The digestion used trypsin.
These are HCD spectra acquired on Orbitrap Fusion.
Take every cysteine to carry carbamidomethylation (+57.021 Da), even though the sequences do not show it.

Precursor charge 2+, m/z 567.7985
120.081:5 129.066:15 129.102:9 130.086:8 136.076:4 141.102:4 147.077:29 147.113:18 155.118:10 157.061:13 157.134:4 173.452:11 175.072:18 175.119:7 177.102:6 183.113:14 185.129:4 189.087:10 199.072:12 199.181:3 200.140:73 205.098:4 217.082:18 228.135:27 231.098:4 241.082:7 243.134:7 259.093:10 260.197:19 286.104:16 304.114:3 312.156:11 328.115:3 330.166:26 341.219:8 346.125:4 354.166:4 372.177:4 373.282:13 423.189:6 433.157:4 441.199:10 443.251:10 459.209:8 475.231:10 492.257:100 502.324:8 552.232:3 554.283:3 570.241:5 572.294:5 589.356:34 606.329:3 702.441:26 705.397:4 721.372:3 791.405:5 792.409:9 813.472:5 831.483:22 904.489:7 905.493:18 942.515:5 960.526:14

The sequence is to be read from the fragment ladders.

The 2+ precursor ion, m/z 567.7985, has neutral mass 1133.582 Da.

y series read C-terminus first; origin at water plus a proton (19.018):
y1 147.113: +128.095 = K
y2 260.197: +113.084 = L/I
y3 373.282: +113.085 = L/I
y4 502.324: +129.042 = E
y5 589.356: +87.032 = S
y6 702.441: +113.085 = L/I
y7 831.483: +129.042 = E
y8 960.526: +129.043 = E
The gap from the last y ion to the whole peptide (MH+) is 174.06, which corresponds to tentatively S + S

b series, reading in from the N-terminus, initial value a proton (1.007):
b2 175.072: +174.065 = tentatively S + S
b3 304.114: +129.042 = E
b4 433.157: +129.043 = E

What the steps support is <174.065>EELSELLK; they leave the rest open. Any L could be I.

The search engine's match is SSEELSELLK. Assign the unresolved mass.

The gap of 174.065 is SS, calculated 174.064.
The peptide's calculated mass is 1133.582 Da.

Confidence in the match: 0.99
Fragment matches: 129.102 [y1-H2O], 130.086 [y1-NH3], 147.077 [a2], 147.113 [y1], 157.061 [b2-H2O], 175.072 [b2], 260.197 [y2], 286.104 [b3-H2O], 304.114 [b3], 312.156 [internal-ELS-H2O], 328.115 [internal-SEE-H2O], 330.166 [internal-ELS], 346.125 [internal-SEE], 354.166 [internal-EEL-H2O], 372.177 [internal-EEL], 373.282 [y3], 433.157 [b4], 443.251 [internal-LSEL], 459.209 [internal-SEEL], 502.324 [y4], 589.356 [y5], 702.441 [y6], 813.472 [y7-H2O], 831.483 [y7], 942.515 [y8-H2O], 960.526 [y8]